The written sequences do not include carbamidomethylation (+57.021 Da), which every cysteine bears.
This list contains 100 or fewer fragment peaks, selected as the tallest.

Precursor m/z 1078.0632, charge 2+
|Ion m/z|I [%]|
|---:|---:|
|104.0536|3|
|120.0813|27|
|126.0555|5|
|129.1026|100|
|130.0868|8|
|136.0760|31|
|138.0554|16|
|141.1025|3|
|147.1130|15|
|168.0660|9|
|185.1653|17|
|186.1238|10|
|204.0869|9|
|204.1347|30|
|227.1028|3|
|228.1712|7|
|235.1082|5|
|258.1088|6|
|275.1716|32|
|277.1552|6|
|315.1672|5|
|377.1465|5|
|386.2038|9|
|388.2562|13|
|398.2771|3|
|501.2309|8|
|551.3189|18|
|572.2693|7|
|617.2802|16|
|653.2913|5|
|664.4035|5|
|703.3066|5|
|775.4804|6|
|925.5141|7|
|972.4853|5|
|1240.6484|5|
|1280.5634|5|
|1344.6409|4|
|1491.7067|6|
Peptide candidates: {"IVKGEADAMSLDGGFIYIAGK": "very high"}
Modified residues: none
Theoretical neutral mass: 2154.1031 Da
Precursor mass error: +4.1 ppm
Intensity explained: 78%
Backbone bonds with an ion: 10 of 20
Precursor neutral mass: 2154.112 Da
Residues whose order the peaks leave open: I1-G4, E5-M9, S10-D12
Fragment assignments:
- 129.1026: y1-H2O
- 275.1716: y3
- 136.0760: imm Y
- 204.1347: y2
- 120.0813: imm F
- 551.3189: y5
- 185.1653: a2
- 147.1130: y1
- 388.2562: y4
- 186.1238: y2-H2O
- 386.2038: internal KGEA
- 130.0868: y1-NH3
- 228.1712: internal VK
- 925.5141: y9
- 277.1552: internal IY
- 1491.7067: b15
- 258.1088: internal GEA
- 664.4035: y6
- 1240.6484: y12
- 315.1672: internal KGE
- 377.1465: internal DGGF
- 1344.6409: b14
- 398.2771: b4
- 104.0536: imm M

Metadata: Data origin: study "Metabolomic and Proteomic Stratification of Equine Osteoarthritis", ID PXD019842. The sample was taken from Equus caballus. Sample conditions: material: synovial fluid; extract: native (no depletion). Proteolytic enzyme: trypsin. Instrument: Q Exactive.